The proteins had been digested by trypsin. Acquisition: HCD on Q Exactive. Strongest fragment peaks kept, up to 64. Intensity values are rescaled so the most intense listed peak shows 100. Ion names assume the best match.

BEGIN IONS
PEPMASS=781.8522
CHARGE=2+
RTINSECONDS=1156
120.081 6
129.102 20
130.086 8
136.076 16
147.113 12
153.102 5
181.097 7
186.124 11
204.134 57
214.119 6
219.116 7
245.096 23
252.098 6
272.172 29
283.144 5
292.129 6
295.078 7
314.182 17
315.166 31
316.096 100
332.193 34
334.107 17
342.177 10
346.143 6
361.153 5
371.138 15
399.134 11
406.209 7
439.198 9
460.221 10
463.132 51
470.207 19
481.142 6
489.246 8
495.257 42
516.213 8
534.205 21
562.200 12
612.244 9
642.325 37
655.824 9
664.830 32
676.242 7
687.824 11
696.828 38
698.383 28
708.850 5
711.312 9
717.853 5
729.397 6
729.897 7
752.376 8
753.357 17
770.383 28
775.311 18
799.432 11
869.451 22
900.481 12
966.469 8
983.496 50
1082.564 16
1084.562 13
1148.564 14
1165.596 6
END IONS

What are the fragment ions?
147.113: y1, 204.134: y2, 332.193: y3, 495.257: y4, 642.325: y5, 770.383: y6, 869.451: y7, 983.496: y8, 1082.564: y9, 334.107: b3, 481.142: b4, 129.102: y1-18, 130.086: y1-17, 186.124: y2-18, 314.182: y3-18, 315.166: y3-17, 753.357: y6-17, 966.469: y8-17, 1165.596: y10-64, 316.096: b3-18, 463.132: b4-18, 516.213: b5-64, 562.200: b5-18, 676.242: b6-18, 775.311: b7-18, 214.119: internal VN, 292.129: internal YQ, 295.078: internal M[+15.9949]M[+15.9949], 342.177: internal NVQ, 361.153: internal M[+15.9949]VN, 439.198: internal QFY, 460.221: internal M[+15.9949]VNV, 489.246: internal NVQF, 120.081: Imm-F, 136.076: Imm-Y

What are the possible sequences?
EGM[+15.9949]M[+15.9949]VNVQFYQGK
Confidence: 0.99

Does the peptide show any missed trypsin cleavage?
None present.

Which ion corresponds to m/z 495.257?
At m/z 495.257: y4, corresponding to the last 4 residues (YQGK), charge 1+.

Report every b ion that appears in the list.
b3 and b4.